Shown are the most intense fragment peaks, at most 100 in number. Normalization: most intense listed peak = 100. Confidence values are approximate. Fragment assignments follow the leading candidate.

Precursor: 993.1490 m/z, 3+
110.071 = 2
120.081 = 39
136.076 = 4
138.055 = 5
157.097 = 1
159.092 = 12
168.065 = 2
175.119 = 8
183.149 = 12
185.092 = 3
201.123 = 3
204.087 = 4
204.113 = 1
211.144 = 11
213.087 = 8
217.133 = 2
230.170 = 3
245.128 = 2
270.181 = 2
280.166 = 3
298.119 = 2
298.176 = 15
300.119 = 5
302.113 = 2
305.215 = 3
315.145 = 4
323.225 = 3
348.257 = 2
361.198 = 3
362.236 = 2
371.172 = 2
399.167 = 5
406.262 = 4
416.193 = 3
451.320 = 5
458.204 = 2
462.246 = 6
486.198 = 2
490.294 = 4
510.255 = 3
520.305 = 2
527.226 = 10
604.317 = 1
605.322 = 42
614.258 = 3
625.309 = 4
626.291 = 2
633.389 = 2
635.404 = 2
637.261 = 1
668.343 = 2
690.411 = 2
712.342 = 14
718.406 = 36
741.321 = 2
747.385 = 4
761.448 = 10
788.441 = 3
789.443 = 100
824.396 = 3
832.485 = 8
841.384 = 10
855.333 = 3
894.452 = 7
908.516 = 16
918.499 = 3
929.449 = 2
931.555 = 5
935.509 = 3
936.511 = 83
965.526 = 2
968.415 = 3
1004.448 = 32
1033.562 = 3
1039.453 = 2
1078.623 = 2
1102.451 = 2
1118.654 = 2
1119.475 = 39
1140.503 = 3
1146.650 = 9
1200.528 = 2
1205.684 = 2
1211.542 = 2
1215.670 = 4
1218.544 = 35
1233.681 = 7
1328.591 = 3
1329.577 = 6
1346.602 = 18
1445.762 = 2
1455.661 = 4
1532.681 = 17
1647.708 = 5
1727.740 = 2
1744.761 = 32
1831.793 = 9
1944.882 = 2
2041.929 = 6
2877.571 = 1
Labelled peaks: 120.081 (imm. F); 136.076 (imm. Y); 157.097 (internal SP-CO); 159.092 (imm. W); 175.119 (y1); 183.149 (internal PL-CO); 185.092 (internal SP); 201.123 (internal LS); 211.144 (internal PL); 213.087 (internal PD); 217.133 (internal FP-CO); 245.128 (internal FP); 280.166 (internal PLS-H2O); 298.176 (internal PLS); 300.119 (internal SPD); 302.113 (internal DW); 305.215 (cleaved tag); 315.145 (internal WQ); 361.198 (y2); 362.236 (b1); 399.167 (internal PDW); 462.246 (y3); 486.198 (internal SPDW); 490.294 (b2); 510.255 (internal PLSPD); 527.226 (internal PDWQ); 605.322 (b3); 625.309 (y4); 626.291 (internal PDWQV); 690.411 (a4); 712.342 (y5); 718.406 (b4); 741.321 (internal PDWQVD); 761.448 (a5); 789.443 (b5); 841.384 (y6); 908.516 (a6); 918.499 (b6-H2O); 936.511 (b6); 1004.448 (y7); 1033.562 (b7); 1102.451 (y8-NH3); 1118.654 (a8); 1119.475 (y8); 1146.650 (b8); 1200.528 (y9-H2O); 1205.684 (a9); 1215.670 (b9-H2O); 1218.544 (y9); 1233.681 (b9); 1328.591 (y10-H2O); 1329.577 (y10-NH3); 1346.602 (y10); 1445.762 (b11); 1532.681 (y11); 1647.708 (y12); 1727.740 (y13-NH3); 1744.761 (y13); 1831.793 (y14); 1944.882 (y15); 2041.929 (y16)
What it could be:
  [TMTpro]-GQDLAFPLSPDWQVDYESYTWR [secure, 99%]
Modified residues: a TMTpro tag on the N-terminus
Chemical formula: C132[13C]7H194N30[15N]2O41
Monoisotopic mass: 2976.4255 Da
Precursor mass error: -0.1 ppm
Backbone bonds with an ion: 21 of 21
Observed mass: 2976.425 Da

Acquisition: organism=Rattus norvegicus. Conditions of this sample: material: hippocampus; time: young adult (8 weeks old at start); tmt mix: ethanol gavage and water gavage rats; fraction: 1. enzyme=trypsin. Spectrometer: Q Exactive HF.